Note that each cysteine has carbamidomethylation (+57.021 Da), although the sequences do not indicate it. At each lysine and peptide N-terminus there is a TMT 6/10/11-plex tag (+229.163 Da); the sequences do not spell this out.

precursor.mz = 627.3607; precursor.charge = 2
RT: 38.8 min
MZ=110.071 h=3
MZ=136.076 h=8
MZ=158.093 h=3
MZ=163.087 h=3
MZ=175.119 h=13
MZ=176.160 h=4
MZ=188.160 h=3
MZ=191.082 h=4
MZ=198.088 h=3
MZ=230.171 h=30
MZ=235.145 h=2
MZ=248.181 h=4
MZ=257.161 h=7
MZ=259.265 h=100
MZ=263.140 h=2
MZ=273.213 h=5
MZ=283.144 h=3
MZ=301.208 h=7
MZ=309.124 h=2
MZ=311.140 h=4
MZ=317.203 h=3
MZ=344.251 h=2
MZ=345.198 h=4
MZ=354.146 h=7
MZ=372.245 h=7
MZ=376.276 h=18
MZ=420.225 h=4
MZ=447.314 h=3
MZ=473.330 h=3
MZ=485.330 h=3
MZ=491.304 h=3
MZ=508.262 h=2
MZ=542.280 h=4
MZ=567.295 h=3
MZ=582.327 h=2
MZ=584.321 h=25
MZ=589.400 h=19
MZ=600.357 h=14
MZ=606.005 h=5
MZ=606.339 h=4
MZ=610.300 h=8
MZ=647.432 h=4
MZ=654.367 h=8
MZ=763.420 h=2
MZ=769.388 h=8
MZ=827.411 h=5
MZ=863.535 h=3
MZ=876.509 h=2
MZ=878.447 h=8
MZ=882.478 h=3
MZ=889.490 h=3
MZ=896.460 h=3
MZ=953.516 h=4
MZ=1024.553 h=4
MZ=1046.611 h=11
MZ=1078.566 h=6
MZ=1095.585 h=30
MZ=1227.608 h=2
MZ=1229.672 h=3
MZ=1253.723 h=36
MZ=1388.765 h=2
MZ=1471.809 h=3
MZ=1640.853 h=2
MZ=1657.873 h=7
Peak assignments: parent at 1253.723, tag ion at 230.171, y1 at 376.276, b4 at 600.357, b6 at 878.447, immonium Y at 136.076, y3 at 654.367, y4 at 769.388, b2 at 372.245, b1 at 301.208, a1 at 273.213, y6 at 953.516, b3 at 485.330, y2 at 491.304, y5 at 882.478, a2 at 344.251, b5 at 763.420
Plausible peptides:
  AAIDYDK	0.99
Modifications: only the fixed ones; Calculated mass: 1252.7069 Da; Mass error: -0.0 ppm; Protein match: Aspartate-proton symporter (yveA, O07002); Taxon: Bacillus subtilis; Order not fixed by the main ion series: none

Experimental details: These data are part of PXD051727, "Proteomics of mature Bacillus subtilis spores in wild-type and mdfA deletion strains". Derived from Bacillus subtilis PY79. The sample: strain: PY79; material: mature spores; extract: high pH reversed-phase peptide fraction; fraction: 2. The digesting enzyme was trypsin. Which instrument? Orbitrap Fusion.